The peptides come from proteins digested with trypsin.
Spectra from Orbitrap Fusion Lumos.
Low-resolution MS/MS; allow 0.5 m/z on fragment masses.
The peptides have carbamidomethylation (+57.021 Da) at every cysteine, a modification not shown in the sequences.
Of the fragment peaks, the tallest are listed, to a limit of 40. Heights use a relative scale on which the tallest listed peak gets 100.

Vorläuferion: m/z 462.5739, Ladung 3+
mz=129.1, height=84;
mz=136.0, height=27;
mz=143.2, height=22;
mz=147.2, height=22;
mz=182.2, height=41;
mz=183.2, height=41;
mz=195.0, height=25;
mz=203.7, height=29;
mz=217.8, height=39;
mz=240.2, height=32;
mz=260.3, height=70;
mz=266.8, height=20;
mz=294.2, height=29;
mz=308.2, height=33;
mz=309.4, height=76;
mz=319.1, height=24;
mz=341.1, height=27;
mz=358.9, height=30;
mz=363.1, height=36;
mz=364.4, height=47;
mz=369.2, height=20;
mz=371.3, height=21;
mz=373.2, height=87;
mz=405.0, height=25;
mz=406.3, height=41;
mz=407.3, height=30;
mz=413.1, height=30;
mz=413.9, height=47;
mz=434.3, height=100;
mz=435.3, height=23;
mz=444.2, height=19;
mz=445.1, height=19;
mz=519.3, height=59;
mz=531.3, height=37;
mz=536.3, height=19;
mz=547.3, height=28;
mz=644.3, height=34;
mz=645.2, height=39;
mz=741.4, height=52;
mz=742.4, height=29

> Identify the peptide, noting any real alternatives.
* RHS(+79.97)AIPLGTPEK, probability 0.99

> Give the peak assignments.
129.1 [a1 or y1-H2O] | 147.2 [y1] | 182.2 [b3-H3PO4 2+] | 217.8 [b4-H3PO4 2+] | 266.8 [b4 2+] | 294.2 [b2] | 371.3 [y7 2+] | 373.2 [y3] | 413.9 [b11 3+] | 434.3 [b4-H3PO4] | 435.3 [b4-H3PO4 isotope] | 444.2 [b3-NH3] | 531.3 [y5] | 644.3 [y6] | 645.2 [b5] | 741.4 [y7]